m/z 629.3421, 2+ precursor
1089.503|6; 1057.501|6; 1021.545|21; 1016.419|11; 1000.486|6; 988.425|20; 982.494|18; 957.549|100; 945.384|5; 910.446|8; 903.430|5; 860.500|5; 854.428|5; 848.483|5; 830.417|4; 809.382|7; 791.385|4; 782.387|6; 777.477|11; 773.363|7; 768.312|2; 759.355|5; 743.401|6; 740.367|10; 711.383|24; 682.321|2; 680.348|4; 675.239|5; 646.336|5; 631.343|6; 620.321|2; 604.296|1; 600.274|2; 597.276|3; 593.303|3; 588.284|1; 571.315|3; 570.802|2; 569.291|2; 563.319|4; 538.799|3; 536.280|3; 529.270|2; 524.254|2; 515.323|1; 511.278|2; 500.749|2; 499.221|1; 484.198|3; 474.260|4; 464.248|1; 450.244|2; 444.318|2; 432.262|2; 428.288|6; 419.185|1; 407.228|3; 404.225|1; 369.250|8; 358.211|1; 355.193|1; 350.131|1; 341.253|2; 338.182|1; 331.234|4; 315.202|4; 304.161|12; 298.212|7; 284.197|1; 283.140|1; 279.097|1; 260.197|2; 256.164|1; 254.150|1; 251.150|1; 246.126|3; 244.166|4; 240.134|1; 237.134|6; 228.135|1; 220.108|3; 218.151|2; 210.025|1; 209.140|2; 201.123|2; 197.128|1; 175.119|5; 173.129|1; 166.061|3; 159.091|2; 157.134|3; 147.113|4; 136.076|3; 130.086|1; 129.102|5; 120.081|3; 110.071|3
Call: VHPM(ox)TIIAGFR (confidence 90%)
Calculated monoisotopic mass: 1256.6700 Da
Error: -0.3 ppm
Share of listed intensity explained: 33%
Bonds covered: 5 of 10
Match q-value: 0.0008
From protein: CCT-beta (PPAR00522_LOCUS9450, A0A7S0UYV1)
Residues the ladder does not order: V1-H2, P3-M4, T5-I6, A8-F10
Assignments: y9-CH4SO 957.549; y9 1021.545; y7 777.477; b2 237.134; y8-CH4SO 860.500; y1 175.119; y5 563.319; imm. H 110.071; imm. F 120.081; y4 450.244; y9 2+ 511.278; a2 209.140; y10-H2O 2+ 570.802

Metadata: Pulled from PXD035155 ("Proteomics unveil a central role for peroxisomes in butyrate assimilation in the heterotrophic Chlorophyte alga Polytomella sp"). The sample is from Polytomella sp. SAG 198.80. The proteins were cleaved with trypsin. Which instrument? Q Exactive HF.